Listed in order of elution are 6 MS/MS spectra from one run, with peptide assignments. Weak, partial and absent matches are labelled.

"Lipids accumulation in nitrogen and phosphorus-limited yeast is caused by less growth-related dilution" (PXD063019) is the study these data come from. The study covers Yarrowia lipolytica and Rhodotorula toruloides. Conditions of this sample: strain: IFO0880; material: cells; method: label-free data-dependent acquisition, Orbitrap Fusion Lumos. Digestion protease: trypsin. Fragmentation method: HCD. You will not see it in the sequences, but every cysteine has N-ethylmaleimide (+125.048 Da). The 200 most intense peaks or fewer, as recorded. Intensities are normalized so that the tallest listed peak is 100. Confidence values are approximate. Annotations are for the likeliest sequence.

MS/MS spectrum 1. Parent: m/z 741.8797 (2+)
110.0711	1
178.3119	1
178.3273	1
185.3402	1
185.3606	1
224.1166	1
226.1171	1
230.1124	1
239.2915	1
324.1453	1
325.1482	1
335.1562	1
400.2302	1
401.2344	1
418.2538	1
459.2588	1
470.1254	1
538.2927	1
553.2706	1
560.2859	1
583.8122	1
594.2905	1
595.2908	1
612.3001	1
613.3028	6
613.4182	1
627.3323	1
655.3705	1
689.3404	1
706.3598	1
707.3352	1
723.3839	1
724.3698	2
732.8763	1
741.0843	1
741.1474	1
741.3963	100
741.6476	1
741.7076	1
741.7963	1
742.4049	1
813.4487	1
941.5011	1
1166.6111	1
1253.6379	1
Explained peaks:
732.8763  precursor-H2O^2
583.8122  y12^2
1166.6111  y12
941.5011  y10
459.2588  y5
813.4487  y9
655.3705  y7
1253.6379  y13
627.3323  y13^2
230.1124  b2
Putative IDs:
  QTSPQQASPVAGPSK (confidence 90%)
Mass error: -1.7 ppm
Cleavages seen: 6 of 14

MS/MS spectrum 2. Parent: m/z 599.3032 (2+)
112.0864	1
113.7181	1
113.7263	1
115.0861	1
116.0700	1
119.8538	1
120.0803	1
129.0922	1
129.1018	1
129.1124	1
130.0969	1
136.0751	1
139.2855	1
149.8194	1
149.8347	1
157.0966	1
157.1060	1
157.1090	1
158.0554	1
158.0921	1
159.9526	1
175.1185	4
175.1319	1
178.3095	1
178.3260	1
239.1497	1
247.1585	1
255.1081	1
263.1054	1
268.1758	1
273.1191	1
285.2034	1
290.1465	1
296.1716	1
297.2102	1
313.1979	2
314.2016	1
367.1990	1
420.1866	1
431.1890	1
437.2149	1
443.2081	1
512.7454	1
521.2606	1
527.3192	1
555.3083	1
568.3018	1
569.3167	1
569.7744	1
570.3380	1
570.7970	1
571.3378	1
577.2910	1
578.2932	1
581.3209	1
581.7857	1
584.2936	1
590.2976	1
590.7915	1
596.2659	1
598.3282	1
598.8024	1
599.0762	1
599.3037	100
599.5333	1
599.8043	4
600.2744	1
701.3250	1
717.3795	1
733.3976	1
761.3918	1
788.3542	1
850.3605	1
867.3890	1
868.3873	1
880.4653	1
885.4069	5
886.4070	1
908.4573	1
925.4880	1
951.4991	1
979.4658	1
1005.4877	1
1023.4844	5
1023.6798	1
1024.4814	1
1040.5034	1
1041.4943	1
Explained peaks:
599.3037  precursor^2
1023.4844  b9
885.4069  y7
599.8043  precursor^2 isotope
175.1185  y1
313.1979  b3
590.2976  precursor-H2O^2
512.7454  y8-NH3^2
129.1018  a2
761.3918  b7
1024.4814  b9 isotope
1041.4943  y8
590.7915  precursor-NH3^2
908.4573  b8
273.1191  y2-NH3
158.0921  y1-NH3
120.0803  imm F
443.2081  y7^2
157.0966  b2
112.0864  imm R-NH3
788.3542  y6
420.1866  y3-NH3
880.4653  a8
296.1716  b3-NH3
285.2034  a3
521.2606  y8^2
867.3890  y7-H2O
701.3250  y5
136.0751  imm Y
733.3976  a7
886.4070  y7 isotope
868.3873  y7-H2O isotope
437.2149  y3
157.1090  y1-H2O
290.1465  y2
314.2016  b3 isotope
129.1124  imm R
596.2659  PSTYF internal
570.7970  y9^2
1005.4877  b9-H2O
Putative IDs:
  GVRPSTYFDR (confidence 99%)
Mass error: -1.6 ppm
Cleavages seen: 8 of 9

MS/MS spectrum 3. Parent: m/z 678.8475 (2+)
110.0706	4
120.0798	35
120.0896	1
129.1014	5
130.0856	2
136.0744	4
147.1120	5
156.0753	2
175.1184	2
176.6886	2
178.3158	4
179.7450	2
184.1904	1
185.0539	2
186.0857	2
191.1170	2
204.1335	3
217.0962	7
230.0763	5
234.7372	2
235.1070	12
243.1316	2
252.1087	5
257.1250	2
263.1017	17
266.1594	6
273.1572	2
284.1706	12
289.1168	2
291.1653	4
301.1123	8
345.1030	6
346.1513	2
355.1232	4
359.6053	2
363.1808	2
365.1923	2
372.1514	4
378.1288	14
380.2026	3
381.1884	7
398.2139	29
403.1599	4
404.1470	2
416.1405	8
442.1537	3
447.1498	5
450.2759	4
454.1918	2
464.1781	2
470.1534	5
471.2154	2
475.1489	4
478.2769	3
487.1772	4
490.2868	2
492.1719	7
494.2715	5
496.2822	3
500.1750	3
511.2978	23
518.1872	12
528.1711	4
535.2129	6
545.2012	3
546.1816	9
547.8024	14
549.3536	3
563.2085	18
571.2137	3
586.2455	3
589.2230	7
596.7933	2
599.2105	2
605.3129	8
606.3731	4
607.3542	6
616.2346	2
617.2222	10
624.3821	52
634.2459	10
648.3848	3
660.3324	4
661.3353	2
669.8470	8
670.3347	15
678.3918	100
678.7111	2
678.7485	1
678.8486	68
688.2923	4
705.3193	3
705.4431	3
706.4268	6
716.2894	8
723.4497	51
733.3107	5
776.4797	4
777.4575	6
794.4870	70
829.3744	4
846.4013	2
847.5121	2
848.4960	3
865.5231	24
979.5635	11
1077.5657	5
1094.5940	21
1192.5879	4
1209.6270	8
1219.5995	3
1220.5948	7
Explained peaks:
794.4870  y7
678.8486  precursor^2
624.3821  y5
723.4497  y6
120.0798  imm F
398.2139  y3
865.5231  y8
511.2978  y4
1094.5940  y10
563.2085  b5
263.1017  b2
670.3347  precursor-NH3^2
547.8024  y10^2
378.1288  b3
284.1706  y2
235.1070  a2
979.5635  y9
634.2459  b6
617.2222  b6-NH3
546.1816  b5-NH3
1209.6270  y11
605.3129  y11^2
416.1405  DDNA internal
301.1123  DNA internal
716.2894  b7-NH3
669.8470  precursor-H2O^2
492.1719  b4
381.1884  y3-NH3
345.1030  DDN internal
607.3542  y5-NH3
706.4268  y6-NH3
535.2129  a5
777.4575  y7-NH3
266.1594  y2-H2O
1077.5657  y10-NH3
494.2715  y4-NH3
252.1087  NH internal
129.1014  y1-H2O
147.1120  y1
733.3107  b7
230.0763  DN internal
475.1489  b4-NH3
829.3744  b8-NH3
372.1514  DNAA internal
110.0706  imm H
848.4960  y8-NH3
478.2769  LINH internal
705.3193  a7
545.2012  b5-H2O
380.2026  y3-H2O
257.1250  NAA internal
490.2868  y9^2
130.0856  y1-NH3
616.2346  b6-H2O
464.1781  a4
846.4013  b8
596.7933  b11-H2O^2
186.0857  NA internal
365.1923  INH internal
Putative IDs:
  FDDNAAVLINHK (confidence 99%)
Mass error: -2.1 ppm
Cleavages seen: 11 of 11

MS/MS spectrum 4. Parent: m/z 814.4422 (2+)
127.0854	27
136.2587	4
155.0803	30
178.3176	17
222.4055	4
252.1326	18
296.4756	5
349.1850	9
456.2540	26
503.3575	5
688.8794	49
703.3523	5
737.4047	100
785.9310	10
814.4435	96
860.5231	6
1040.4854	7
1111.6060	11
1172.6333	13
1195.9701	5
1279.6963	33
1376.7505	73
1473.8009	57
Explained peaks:
737.4047  y15^2
814.4435  precursor^2
1376.7505  y14
1473.8009  y15
688.8794  y14^2
1279.6963  y13
155.0803  b2
127.0854  a2
456.2540  y4
252.1326  b3
1172.6333  b13
1111.6060  y11
785.9310  y16^2
349.1850  b4
Putative IDs:
  GPPPPAGGIETVVPPSR (confidence 45%)
  GPPPPAGGLETVVPPSR (confidence 45%)
Mass alone cannot separate the I and L versions.

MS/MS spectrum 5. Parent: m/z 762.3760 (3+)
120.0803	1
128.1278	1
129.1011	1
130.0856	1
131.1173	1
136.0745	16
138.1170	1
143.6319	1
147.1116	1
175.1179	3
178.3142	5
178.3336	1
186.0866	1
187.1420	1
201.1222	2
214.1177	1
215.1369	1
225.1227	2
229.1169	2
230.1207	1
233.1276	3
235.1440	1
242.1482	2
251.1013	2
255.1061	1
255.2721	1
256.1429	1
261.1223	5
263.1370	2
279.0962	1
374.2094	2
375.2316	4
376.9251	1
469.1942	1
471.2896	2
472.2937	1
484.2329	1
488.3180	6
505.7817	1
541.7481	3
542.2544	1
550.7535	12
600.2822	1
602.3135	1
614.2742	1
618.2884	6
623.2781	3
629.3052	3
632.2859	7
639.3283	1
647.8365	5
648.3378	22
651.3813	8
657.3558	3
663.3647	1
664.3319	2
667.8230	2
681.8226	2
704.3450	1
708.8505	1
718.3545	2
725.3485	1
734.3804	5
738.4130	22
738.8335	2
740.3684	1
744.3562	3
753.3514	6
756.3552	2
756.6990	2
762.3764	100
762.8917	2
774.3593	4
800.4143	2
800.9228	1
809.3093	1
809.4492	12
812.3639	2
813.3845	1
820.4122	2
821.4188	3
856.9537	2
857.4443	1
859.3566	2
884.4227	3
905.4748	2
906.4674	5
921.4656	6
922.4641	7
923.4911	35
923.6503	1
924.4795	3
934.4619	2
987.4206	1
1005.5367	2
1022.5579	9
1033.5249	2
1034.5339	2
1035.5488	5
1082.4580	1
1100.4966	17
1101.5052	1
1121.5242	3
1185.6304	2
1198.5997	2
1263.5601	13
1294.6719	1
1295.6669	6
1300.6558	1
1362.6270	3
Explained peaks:
762.3764  precursor^3
923.4911  y8
738.4130  y6
1100.4966  b10
136.0745  imm Y
1263.5601  b11
550.7535  b10^2
809.4492  y7
1022.5579  y9
651.3813  y5
632.2859  b11^2
488.3180  y4
906.4674  y8-NH3
774.3593  b14^2
375.2316  y3
541.7481  b10-H2O^2
1362.6270  b12
629.3052  b5
623.2781  b11-H2O^2
884.4227  b8
175.1179  y1
242.1482  b2
471.2896  y4-NH3
251.1013  SY internal
201.1222  LS internal
1005.5367  y9-NH3
756.6990  precursor-NH3^3
1185.6304  y10
905.4748  y8-H2O
738.8335  b13^2
681.8226  b12^2
225.1227  b2-NH3
263.1370  YV internal
1300.6558  y11
484.2329  b9-H2O^2
1101.5052  b10 isotope
186.0866  NA internal
542.2544  b10-H2O^2 isotope
813.3845  b7
235.1440  YV-CO internal
472.2937  y4-NH3 isotope
279.0962  DY internal
214.1177  VN internal
Putative IDs:
  LQYHSPSATDYVNASYLSLR (confidence 99%)
Mass error: -2.7 ppm
Cleavages seen: 14 of 19

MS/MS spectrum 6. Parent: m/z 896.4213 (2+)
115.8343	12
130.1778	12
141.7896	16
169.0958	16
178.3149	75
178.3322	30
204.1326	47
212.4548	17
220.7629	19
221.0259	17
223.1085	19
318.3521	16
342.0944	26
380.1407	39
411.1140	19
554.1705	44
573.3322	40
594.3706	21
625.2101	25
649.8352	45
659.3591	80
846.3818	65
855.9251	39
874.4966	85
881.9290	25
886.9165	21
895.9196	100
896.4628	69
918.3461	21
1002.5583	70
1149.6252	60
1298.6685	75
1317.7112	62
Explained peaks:
874.4966  y9
659.3591  y13^2
1002.5583  y10
1317.7112  y13
1149.6252  y11
204.1326  y2
554.1705  b5-H2O
573.3322  y6
342.0944  b3-H2O
625.2101  b6-H2O
918.3461  b8
169.0958  PA internal
Putative IDs:
  EDDDPAFQSTIANAIGK (confidence 90%)
Mass error: -2.4 ppm
Cleavages seen: 6 of 16